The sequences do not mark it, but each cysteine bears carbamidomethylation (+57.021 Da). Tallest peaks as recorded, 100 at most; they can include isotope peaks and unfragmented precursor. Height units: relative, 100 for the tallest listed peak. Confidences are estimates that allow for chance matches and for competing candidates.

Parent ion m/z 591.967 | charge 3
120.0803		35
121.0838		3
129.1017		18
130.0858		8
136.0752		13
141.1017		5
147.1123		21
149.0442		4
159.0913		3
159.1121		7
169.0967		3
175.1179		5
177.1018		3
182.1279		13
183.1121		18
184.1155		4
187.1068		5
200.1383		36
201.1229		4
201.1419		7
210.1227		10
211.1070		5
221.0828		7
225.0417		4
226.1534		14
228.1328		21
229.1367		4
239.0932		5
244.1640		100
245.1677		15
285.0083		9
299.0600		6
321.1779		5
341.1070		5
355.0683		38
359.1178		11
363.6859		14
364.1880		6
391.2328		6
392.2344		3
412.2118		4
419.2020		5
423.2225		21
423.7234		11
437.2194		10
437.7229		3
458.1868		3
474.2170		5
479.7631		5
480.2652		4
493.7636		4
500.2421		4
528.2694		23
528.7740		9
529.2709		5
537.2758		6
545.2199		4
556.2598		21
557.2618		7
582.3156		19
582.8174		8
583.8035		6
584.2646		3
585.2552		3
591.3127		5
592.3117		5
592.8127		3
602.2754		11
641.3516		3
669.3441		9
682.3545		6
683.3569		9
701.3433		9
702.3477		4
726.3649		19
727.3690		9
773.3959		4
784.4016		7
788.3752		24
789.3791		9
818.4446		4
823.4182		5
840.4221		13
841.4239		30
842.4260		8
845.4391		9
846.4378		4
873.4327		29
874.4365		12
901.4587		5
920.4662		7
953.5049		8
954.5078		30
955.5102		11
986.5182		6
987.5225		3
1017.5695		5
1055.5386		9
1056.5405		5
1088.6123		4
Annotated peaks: 147.1123 (y1) | 244.1640 (y2) | 474.2170 (y4) | 602.2754 (y5) | 701.3433 (y6) | 788.3752 (y7) | 901.4587 (y8) | 419.2020 (b4) | 556.2598 (b5) | 669.3441 (b6) | 726.3649 (b7) | 363.6859 (b7²⁺) | 873.4327 (b8) | 437.2194 (b8²⁺) | 986.5182 (b9) | 493.7636 (b9²⁺) | 537.2758 (b10²⁺) | 129.1017 (y1-H2O) | 130.0858 (y1-NH3) | 226.1534 (y2-H2O) | 584.2646 (y5-H2O) | 823.4182 (y15-NH3²⁺) | 1055.5386 (b10-H2O) | 528.2694 (b10-H2O²⁺) | 641.3516 (a6) | 845.4391 (a8) | 159.1121 (SV-CO internal) | 169.0967 (SV-H2O internal) | 183.1121 (LS-H2O internal) | 187.1068 (SV internal) | 201.1229 (LS internal) | 359.1178 (QDD internal) | 458.1868 (VQDD internal) | 120.0803 (immonium F) | 121.0838 (immonium F iso1) | 184.1155 (LS-H2O internal iso1) | 245.1677 (y2 iso1) | 364.1880 (b7²⁺ iso1) | 437.7229 (b8²⁺ iso1) | 528.7740 (b10-H2O²⁺ iso1) | 529.2709 (b10-H2O²⁺ iso2) | 557.2618 (b5 iso1) | 702.3477 (y6 iso1) | 727.3690 (b7 iso1) | 789.3791 (y7 iso1) | 846.4378 (a8 iso1) | 874.4365 (b8 iso1) | 987.5225 (b9 iso1) | 1056.5405 (b10-H2O iso1)
Top candidate: [-17.0265]-QLGHHIGFLSVQDDPK
How sure: high, 99%
Modified residues: cyclisation to pyroglutamate on the N-terminus
Explained intensity: 55%
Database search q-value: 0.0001
Measured neutral mass: 1772.879 Da
Probably mixed in: QVIGTGSFFPK (2+, m/z 590.82): 228.1328 (b2) | 391.2328 (y3) | 682.3545 (y6) | 840.4221 (y8) | 953.5049 (y9)

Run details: Organism(s): Mus musculus. The sample: strain: C57BL/6J; material: quadriceps muscle; extract: multiplexed kinase inhibitor bead enrichment. Digestion: trypsin. Fragment spectra were generated by HCD and measured on Q Exactive HF.